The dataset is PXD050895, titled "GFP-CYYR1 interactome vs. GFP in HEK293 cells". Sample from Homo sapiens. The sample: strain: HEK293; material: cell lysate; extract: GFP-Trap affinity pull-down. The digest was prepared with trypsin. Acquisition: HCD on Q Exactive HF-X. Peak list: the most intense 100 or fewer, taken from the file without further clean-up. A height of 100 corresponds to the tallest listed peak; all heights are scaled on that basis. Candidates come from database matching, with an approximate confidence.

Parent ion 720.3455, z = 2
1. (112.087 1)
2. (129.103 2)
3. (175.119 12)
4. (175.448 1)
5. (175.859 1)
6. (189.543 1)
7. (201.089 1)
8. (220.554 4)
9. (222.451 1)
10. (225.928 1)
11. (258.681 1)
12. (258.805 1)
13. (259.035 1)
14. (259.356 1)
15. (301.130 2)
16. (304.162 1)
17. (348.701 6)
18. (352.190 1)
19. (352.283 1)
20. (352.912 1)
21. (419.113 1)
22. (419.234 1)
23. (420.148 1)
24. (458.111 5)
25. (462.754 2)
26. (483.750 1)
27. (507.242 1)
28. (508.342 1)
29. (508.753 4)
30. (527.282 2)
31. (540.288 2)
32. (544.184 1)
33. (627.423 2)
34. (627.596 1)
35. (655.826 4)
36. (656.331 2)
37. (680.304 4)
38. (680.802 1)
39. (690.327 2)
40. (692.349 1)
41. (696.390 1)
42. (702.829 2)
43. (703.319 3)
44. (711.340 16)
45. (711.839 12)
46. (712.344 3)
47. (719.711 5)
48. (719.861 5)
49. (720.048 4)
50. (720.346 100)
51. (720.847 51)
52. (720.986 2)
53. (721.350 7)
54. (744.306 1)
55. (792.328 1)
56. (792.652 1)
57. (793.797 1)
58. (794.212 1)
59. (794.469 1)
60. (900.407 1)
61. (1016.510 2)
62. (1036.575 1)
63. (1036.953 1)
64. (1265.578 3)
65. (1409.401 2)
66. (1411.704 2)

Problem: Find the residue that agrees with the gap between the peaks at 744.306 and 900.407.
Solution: They sit 156.101 apart, and that matches arginine (R) (residue mass 156.101).

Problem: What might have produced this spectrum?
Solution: EGAEEIDRHVER (prob. 99%)

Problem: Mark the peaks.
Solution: p²⁺ at 720.346, p²⁺ 13C at 720.847, p-H2O²⁺ at 711.340, p-H2O²⁺ 13C at 711.839, y1 at 175.119, p²⁺ 13C2 at 721.350, y11²⁺ at 655.826, p-H2O²⁺ 13C2 at 712.344, b11 at 1265.578, y7²⁺ at 462.754, y11²⁺ 13C at 656.331, y4 at 540.288, y2 at 304.162, y5 at 696.390, imm(R-NH3) at 112.087, b8 at 900.407, b7 at 744.306

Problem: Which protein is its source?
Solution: Pre-mRNA-splicing factor 38B (PRPF38B, Q5VTL8), residues 246 to 257.

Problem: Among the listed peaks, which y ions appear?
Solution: y1, y2, y4, y5, y7 and y11.